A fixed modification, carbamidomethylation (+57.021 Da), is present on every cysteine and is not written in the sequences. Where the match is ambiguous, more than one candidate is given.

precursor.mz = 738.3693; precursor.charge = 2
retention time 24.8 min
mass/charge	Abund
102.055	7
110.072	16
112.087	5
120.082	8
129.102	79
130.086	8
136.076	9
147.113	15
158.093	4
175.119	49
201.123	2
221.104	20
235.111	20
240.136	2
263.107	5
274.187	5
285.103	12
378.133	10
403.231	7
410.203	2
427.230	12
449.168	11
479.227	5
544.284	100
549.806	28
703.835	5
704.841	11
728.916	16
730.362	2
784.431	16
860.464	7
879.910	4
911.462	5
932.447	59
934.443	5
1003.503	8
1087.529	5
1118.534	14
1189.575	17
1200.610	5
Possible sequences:
1) M(diox)VDAVIRDPSQGR (40%)
Measured neutral mass: 1474.724 Da
Ion assignments: {"544.284": "y5", "932.447": "b8", "175.119": "y1", "549.806": "y10^2", "235.111": "a2", "449.168": "b4", "378.133": "b3", "112.087": "imm(R-NH3)", "263.107": "b2", "911.462": "y8-NH3", "158.093": "y1-NH3"}

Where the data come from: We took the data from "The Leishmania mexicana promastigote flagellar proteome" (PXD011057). This one is from Leishmania mexicana MHOM/GT/2001/U1103. The study defines the protein composition of the Leishmania mexicana promastigote flagellum. Promastigotes were deflagellated by calcium shock and mechanical shearing; isolated flagella and deflagellated cell bodies were each split into detergent-soluble and detergent-insoluble fractions, and the four fractions were compared by label-free spectral index quantitation (SINQ) to find proteins enriched in each. Conditions of this sample: run type: fraction series; time: promastigote stage; material: deflagellated cell bodies; extract: detergent-soluble (1% octylglucoside supernatant); fraction: gel slice 3. Proteins were subjected to digestion with trypsin. These spectra were measured on Q Exactive.